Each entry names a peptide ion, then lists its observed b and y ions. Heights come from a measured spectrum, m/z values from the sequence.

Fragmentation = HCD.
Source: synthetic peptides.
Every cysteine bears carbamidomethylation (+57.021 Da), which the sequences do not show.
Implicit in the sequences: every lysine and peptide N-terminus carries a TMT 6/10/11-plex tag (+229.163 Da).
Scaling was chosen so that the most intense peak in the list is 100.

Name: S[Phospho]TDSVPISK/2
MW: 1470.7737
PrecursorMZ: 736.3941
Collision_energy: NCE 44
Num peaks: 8
376.276 56 y1+
463.308 100 y2+
576.392 15 y3+
613.243 10 b3+
700.275 4 b4+
772.513 7 y5+
859.545 7 y6+
1075.620 2 y8+

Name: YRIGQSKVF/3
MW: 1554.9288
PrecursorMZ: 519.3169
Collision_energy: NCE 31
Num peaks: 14
166.086 81 y1+
265.155 22 y2+
275.171 31 b2++
360.224 22 b4++
424.253 21 b5++
582.359 26 y8++
622.413 52 y3+
646.398 41 b7++
695.932 12 b8++
709.445 100 y4+
719.440 17 b4+
837.503 17 y5+
894.525 31 y6+
1007.609 19 y7+

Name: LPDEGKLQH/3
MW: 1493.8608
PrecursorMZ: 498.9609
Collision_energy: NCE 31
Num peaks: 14
156.077 91 y1+
284.135 5 y2+
343.254 24 b1+
377.742 2 y4++
397.219 3 y3+
406.253 6 y5++
470.774 20 y6++
549.832 66 b6++
555.334 32 b3+
576.814 11 y8++
606.374 53 b7++
670.403 100 b8++
684.377 4 b4+
741.398 1 b5+

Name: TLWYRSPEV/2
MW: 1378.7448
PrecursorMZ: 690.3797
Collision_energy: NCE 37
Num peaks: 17
118.086 4 y1+
247.129 5 y2+
331.218 83 b1+
344.182 61 y3+
431.214 23 y4+
444.302 95 b2+
475.276 94 b5++
518.792 29 b6++
567.319 9 b7++
587.315 13 y5+
630.381 100 b3+
631.840 48 b8++
750.378 27 y6+
793.445 43 b4+
936.457 35 y7+
949.546 5 b5+
1049.542 37 y8+

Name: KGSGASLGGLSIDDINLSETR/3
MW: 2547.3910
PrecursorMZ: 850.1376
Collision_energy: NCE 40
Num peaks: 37
175.119 37 y1+
276.167 59 y2+
294.218 5 b1++
322.728 3 b2++
366.244 11 b3++
394.755 32 b4++
405.209 6 y3+
430.274 48 b5++
473.790 100 b6++
492.241 18 y4+
530.332 29 b7++
558.843 72 b8++
587.353 92 b9++
587.428 11 b1+
605.325 14 y5+
643.895 23 b10++
687.411 21 b11++
719.368 29 y6+
731.482 5 b3+
788.503 11 b4+
801.467 6 b13++
832.452 74 y7+
858.980 14 b14++
946.572 25 b6+
947.479 41 y8+
1059.656 6 b7+
1062.506 37 y9+
1116.678 10 b8+
1173.699 20 b9+
1175.590 15 y10+
1262.622 27 y11+
1286.783 3 b10+
1373.815 3 b11+
1375.706 3 y12+
1432.728 5 y13+
1489.749 13 y14+
1689.865 2 y16+